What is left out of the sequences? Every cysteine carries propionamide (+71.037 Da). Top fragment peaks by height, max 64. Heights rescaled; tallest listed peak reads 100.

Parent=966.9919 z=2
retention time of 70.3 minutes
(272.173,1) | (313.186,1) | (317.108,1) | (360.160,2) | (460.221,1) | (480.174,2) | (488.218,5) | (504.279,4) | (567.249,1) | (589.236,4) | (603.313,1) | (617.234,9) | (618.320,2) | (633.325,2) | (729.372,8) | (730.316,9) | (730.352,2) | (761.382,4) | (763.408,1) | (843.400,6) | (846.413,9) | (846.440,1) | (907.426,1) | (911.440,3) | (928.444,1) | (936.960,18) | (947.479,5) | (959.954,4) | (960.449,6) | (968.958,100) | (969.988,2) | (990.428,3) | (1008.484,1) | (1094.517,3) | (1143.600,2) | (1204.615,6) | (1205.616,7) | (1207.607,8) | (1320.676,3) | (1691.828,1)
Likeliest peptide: LQPDFQPVCASQLYPR - leaning, 75%
Precursor neutral mass: 1931.969 Da
Annotation: 272.173 [y2], 763.408 [y6], 846.413 [y14^2+], 1008.484 [y8], 1204.615 [y10], 1205.616 [y10 iso1], 1691.828 [y14]

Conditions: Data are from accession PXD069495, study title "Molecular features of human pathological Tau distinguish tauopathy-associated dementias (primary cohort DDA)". Origin (species): Homo sapiens. Sample conditions: material: cerebral cortex; clinical group: Alzheimer disease; extract: sarkosyl-insoluble fraction. Proteins were digested with trypsin. The instrument in this experiment was timsTOF Pro.